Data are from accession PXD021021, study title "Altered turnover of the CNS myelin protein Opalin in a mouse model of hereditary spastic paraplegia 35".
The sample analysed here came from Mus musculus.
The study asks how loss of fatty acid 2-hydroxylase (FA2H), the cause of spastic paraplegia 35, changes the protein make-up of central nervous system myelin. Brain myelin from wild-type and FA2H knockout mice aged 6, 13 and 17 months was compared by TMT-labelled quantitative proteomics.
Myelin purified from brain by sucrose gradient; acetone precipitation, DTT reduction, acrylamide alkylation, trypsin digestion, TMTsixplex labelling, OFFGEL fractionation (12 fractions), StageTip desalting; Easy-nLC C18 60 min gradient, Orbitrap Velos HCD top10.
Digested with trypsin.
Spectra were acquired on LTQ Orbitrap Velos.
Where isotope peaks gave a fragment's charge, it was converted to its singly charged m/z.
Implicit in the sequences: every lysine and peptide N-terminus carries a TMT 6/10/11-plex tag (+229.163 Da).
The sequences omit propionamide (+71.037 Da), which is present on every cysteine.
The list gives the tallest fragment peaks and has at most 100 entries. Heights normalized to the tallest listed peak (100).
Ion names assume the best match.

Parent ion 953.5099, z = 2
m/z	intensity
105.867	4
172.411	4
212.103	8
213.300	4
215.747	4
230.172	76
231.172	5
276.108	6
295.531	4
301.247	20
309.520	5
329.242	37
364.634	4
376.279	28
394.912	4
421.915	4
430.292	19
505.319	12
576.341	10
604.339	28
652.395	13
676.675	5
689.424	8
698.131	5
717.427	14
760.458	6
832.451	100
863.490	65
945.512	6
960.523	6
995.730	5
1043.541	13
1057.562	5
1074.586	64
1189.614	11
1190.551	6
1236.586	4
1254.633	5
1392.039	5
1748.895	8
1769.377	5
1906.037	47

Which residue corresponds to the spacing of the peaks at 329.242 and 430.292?
Difference 101.050, in line with threonine (T) (residue mass 101.048).

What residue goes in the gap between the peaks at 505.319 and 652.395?
The spacing of 147.076 matches phenylalanine (F), whose residue mass is 147.068.

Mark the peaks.
376.279 -> y1 +K, 505.319 -> y2 +E, 652.395 -> y3 +F, 863.490 -> y5 +PN, 1074.586 -> y7 +PN, 1189.614 -> y8 +D, 329.242 -> b1 +V, 430.292 -> b2 +T, 604.339 -> b3 +C, 717.427 -> b4 +I, 832.451 -> b5 +D, 1043.541 -> b7 +PN, 1254.633 -> b9 +PN, 1057.562 -> y7-NH3, 301.247 -> a1, 576.341 -> a3, 689.424 -> a4, 1906.037 -> parent, 212.103 -> internal PN, 230.172 -> tag ion

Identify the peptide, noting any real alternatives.
VTCIDPNPNFEK
Reliability: very high